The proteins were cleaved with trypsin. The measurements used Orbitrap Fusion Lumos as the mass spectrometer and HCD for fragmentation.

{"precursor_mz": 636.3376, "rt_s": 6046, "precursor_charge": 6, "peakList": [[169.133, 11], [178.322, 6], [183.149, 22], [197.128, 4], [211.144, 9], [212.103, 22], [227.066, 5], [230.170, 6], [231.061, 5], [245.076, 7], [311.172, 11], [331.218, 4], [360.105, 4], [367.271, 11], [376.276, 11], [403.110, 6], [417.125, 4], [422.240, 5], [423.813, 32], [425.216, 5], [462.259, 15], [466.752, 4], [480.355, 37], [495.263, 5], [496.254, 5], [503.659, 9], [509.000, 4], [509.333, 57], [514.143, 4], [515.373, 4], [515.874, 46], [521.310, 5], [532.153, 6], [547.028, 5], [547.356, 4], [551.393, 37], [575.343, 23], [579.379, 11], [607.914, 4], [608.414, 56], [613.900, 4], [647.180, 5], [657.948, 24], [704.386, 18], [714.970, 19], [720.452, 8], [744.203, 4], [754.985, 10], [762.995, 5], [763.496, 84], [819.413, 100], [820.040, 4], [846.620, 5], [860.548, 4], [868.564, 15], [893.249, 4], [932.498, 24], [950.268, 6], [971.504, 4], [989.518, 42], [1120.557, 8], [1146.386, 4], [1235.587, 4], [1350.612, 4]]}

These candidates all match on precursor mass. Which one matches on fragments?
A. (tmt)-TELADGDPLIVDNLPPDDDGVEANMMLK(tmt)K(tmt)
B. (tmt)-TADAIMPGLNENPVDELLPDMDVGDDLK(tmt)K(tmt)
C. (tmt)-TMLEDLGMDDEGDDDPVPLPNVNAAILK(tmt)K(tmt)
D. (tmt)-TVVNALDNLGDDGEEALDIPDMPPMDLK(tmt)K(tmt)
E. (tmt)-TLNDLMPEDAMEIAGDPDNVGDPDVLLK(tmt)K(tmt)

Option: C; peptide: (tmt)-TMLEDLGMDDEGDDDPVPLPNVNAAILK(tmt)K(tmt).

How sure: 99%
Fragment annotation:
* 169.133 = PV-CO internal
* 183.149 = PL-CO internal
* 197.128 = PV internal
* 211.144 = PL internal
* 212.103 = PN internal
* 227.066 = ED-H2O internal
* 230.170 = intact tag
* 231.061 = DD internal
* 245.076 = ED internal
* 311.172 = PNV internal
* 331.218 = b1+
* 360.105 = DDE internal
* 367.271 = y2++
* 376.276 = y1+
* 403.110 = GDDD internal
* 417.125 = DDEG internal
* 422.240 = PLPN internal
* 423.813 = y3++
* 425.216 = PNVN internal
* 462.259 = b2+
* 480.355 = y4++
* 496.254 = PNVNA internal
* 509.333 = y10+++
* 515.874 = y5++
* 521.310 = PLPNV internal
* 547.028 = y11+++
* 551.393 = y6++
* 575.343 = b3+
* 579.379 = y12+++
* 608.414 = y7++
* 657.948 = y8++
* 704.386 = b4+
* 714.970 = y9++
* 754.985 = y10-NH3++
* 763.496 = y10++
* 819.413 = b5+
* 820.040 = y11++
* 846.620 = y3+
* 868.564 = y12++
* 932.498 = b6+
* 971.504 = b7-H2O+
* 989.518 = b7+
* 1120.557 = b8+
* 1235.587 = b9+
* 1350.612 = b10+